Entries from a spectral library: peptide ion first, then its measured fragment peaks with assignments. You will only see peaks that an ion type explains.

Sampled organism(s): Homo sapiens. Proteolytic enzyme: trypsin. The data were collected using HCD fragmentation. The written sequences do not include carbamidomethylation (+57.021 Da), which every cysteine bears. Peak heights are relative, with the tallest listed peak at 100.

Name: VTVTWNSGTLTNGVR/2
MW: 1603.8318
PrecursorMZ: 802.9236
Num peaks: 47
159.092 8 imm W
173.129 10 a2
175.119 6 y1
183.113 11 b2-H2O
201.124 23 b2
260.140 7 TW-CO internal
270.124 2 TW-H2O internal
282.182 23 b3-H2O
284.161 5 TVT-H2O internal
288.135 9 TW internal
300.192 3 b3
301.130 3 WN internal
302.172 6 TVT internal
331.210 5 y3
373.245 2 a4
383.230 11 b4-H2O
401.240 13 b4
402.178 4 TWN internal
445.253 6 y4
488.252 2 TVTW internal
529.276 2 y5-NH3
546.301 13 y5
569.310 10 b5-H2O
594.296 5 y11-NH3^2+
602.809 4 y11^2+
644.327 3 y12-H2O^2+
644.821 3 y12-NH3^2+
653.332 2 y12^2+
659.385 12 y6
683.352 3 b6-H2O
744.383 2 y14-H2O^2+
760.433 10 y7
793.920 3 precursor-H2O^2+
817.454 37 y8
886.474 3 y9-H2O
904.486 54 y9
1000.519 6 y10-H2O
1001.504 13 y10-NH3
1018.529 100 y10
1186.598 2 y11-H2O
1187.584 9 y11-NH3
1204.609 62 y11
1287.647 3 y12-H2O
1288.632 7 y12-NH3
1305.657 49 y12
1387.702 2 y13-NH3
1404.725 11 y13
ID confidence: secure, 99%

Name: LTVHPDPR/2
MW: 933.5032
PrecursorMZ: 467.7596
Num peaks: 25
110.072 21 imm H
173.129 2 TV-CO internal
175.119 11 y1
187.144 3 a2
197.129 2 b2-H2O
201.124 2 TV internal
209.140 3 VH-CO internal
215.139 3 b2
237.135 4 VH internal
254.162 2 y2-H2O
255.146 4 y2-NH3
272.172 100 y2
296.197 2 b3-H2O
311.159 2 y5^2+
338.183 2 TVH internal
350.146 11 HPD internal
423.272 8 a4
433.257 2 b4-H2O
449.215 3 VHPD internal
451.267 12 b4
484.252 5 y4
621.311 4 y5
645.336 3 b6-H2O
663.347 23 b6
720.378 2 y6
ID confidence: secure, 98%

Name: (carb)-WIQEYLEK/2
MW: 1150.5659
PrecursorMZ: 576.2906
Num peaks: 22
129.102 8 y1-H2O
130.087 8 y1-NH3
136.076 14 imm Y
147.113 14 y1
159.092 53 imm W
202.098 26 a1
230.093 73 b1
258.145 11 y2-H2O
276.156 13 y2
343.177 7 b2
371.193 10 IQE internal
389.240 18 y3
396.201 6 y6-H2O^2+
421.173 11 QEY internal
534.257 8 IQEY internal
552.303 30 y4
663.336 7 y5-H2O
681.346 38 y5
791.394 28 y6-H2O
792.379 54 y6-NH3
809.404 100 y6
922.489 98 y7
ID confidence: probable, 90%